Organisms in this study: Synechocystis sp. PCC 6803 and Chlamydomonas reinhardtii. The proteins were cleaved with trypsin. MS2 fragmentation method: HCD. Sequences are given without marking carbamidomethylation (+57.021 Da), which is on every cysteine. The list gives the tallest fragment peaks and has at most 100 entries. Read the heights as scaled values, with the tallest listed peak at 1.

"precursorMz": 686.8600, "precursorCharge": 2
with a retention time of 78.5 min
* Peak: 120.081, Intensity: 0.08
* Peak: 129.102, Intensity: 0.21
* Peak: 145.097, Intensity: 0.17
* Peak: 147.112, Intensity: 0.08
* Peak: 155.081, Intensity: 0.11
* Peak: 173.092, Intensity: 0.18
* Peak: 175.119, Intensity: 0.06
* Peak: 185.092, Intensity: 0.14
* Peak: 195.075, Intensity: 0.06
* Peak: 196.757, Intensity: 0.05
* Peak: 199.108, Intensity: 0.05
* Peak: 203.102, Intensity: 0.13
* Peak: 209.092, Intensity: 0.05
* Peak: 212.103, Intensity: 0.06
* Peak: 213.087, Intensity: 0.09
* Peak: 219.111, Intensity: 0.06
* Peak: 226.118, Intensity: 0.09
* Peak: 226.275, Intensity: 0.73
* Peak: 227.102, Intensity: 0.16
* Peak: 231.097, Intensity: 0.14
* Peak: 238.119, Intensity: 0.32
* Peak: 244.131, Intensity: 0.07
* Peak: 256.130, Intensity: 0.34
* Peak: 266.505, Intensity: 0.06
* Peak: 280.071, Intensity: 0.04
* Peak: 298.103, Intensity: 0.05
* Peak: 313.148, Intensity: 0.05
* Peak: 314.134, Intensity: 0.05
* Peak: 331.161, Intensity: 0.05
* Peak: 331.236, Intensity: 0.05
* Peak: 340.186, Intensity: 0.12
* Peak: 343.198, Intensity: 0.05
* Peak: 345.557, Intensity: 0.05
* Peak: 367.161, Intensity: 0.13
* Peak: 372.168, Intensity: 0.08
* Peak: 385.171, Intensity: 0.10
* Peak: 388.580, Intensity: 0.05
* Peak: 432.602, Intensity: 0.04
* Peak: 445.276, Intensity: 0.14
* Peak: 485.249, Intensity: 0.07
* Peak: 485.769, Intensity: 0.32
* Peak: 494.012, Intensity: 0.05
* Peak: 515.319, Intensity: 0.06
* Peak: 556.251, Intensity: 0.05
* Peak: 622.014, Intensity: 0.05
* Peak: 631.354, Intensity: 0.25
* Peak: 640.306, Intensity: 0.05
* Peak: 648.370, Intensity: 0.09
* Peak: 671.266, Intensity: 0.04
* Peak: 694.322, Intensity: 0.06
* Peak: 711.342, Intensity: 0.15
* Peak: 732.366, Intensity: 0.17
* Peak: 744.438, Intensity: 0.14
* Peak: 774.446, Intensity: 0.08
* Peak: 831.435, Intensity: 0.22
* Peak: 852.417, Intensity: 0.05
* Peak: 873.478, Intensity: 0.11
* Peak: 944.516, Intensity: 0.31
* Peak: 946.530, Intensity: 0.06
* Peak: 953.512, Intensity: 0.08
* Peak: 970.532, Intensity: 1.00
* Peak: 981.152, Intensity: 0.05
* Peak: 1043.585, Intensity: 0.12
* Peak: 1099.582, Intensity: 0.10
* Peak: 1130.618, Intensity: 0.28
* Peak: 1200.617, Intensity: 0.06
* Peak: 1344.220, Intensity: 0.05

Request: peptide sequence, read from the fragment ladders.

Taking the precursor at m/z 686.8600 with its charge of 2+, we get a neutral mass of 1371.705 Da.

y-ion series, C-terminus onward, starting at 19.018 (water plus a proton):
y1 147.112: +128.094 = K
y3 331.236: +184.124 = maybe A + L/I; order not shown
y4 445.276: +114.040 = N
y5 631.354: +186.078 = W
y6 744.438: +113.084 = L/I
y7 873.478: +129.040 = E
y8 970.532: +97.054 = P
y9 1099.582: +129.050 = E
y10 1200.617: +101.035 = T
Subtracting the last y ion from MH+: 172.10 = maybe A + T; order not shown

Result: <172.10>TEPELWN<184.124>K, incomplete where a mass is shown. L = Leu or Ile.

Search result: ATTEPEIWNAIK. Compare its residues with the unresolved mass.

Gap 172.10 -> AT (172.085)
Gap 184.124 -> AI (184.121)
Peptide mass: 1371.703 Da (calculated).

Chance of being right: 0.99
Identified fragments: y1-H2O at 129.102 | a2 at 145.097 | y1 at 147.112 | b2-H2O at 155.081 | b2 at 173.092 | b3-H2O at 256.130 | y3 at 331.236 | internal-PEI at 340.186 | internal-WNA at 372.168 | b4-H2O at 385.171 | y4 at 445.276 | internal-IWNA at 485.249 | y8 2+ at 485.769 | y5 at 631.354 | internal-PEIWN at 640.306 | internal-PEIWNA at 711.342 | y6 at 744.438 | y7 at 873.478 | y8-NH3 at 953.512 | y8 at 970.532 | y9 at 1099.582 | y10 at 1200.617